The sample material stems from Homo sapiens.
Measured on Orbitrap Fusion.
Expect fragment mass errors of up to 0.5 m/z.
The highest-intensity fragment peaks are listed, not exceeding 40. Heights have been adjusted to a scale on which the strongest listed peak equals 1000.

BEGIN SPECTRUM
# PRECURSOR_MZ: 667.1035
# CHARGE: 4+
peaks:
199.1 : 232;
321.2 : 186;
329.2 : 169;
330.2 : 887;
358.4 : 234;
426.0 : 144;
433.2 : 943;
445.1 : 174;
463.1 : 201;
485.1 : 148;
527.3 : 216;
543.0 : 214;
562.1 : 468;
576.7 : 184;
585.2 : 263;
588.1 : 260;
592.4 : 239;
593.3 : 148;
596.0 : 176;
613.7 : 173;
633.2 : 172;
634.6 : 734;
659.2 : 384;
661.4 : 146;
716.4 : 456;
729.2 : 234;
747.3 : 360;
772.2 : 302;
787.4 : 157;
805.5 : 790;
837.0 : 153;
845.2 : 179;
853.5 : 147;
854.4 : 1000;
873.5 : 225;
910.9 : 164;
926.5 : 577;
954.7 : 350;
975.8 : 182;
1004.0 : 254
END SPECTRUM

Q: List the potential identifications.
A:
1) [TMT6plex]-VES[Phospho]DLK[TMT6plex]GPEVDIEGPEGK[TMT6plex], very strong, 99%

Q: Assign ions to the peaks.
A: y2 at 433.2, y3 at 562.1, y4 at 659.2, y4^2 at 330.2, y5 at 716.4, y6 at 845.2, b1 at 329.2, b7^2 at 634.6, b9^2 at 747.3, b11^2 at 854.4, b12^2 at 910.9, b13^2 at 975.8, b14^2 at 1004.0, b3-H3PO4 at 527.3, b7-H3PO4^2 at 585.2, b11-H3PO4^2 at 805.5, b13-H3PO4^2 at 926.5, b14-H3PO4^2 or y14-H2O^2 at 954.7

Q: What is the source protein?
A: Neuroblast differentiation-associated protein AHNAK (AHNAK, Q09666), residues 4484 to 4501.

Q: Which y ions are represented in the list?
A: y2, y3, y4, y5 and y6.

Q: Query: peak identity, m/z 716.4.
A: The signal at m/z 716.4 corresponds to y5, namely the last 5 residues (GPEGK), charge 1+.